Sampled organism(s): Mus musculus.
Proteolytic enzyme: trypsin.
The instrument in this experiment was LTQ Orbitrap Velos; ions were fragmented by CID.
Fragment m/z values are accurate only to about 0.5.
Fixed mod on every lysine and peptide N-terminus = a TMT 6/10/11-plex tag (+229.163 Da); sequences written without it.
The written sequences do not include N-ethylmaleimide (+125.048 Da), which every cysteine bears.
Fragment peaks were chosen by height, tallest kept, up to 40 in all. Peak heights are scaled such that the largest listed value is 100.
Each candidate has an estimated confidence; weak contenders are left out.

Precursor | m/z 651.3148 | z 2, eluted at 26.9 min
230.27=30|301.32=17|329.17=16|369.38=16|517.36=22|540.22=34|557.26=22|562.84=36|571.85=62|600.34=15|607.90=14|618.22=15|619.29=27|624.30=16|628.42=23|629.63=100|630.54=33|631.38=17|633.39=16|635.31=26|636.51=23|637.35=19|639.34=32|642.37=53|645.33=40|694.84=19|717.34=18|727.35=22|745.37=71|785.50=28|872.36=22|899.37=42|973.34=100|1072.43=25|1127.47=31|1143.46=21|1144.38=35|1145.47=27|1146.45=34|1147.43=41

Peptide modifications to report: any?
No modification to report.

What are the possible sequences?
VTSCPGCR
Confidence: 99%
Alternatives: none

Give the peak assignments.
557.26: y4 | 785.50: y5 | 872.36: y6 | 973.34: y7 | 329.17: b1 | 517.36: b3 | 745.37: b4 | 899.37: b6 | 1127.47: b7 | 727.35: b4-H2O | 301.32: a1 | 717.34: a4 | 642.37: parent-H2O 2+

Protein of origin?
GATOR2 complex protein MIOS (Mios, Q8VE19), residues 772 to 779.

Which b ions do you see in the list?
b1, b3, b4, b6 and b7.

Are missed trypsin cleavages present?
There are none.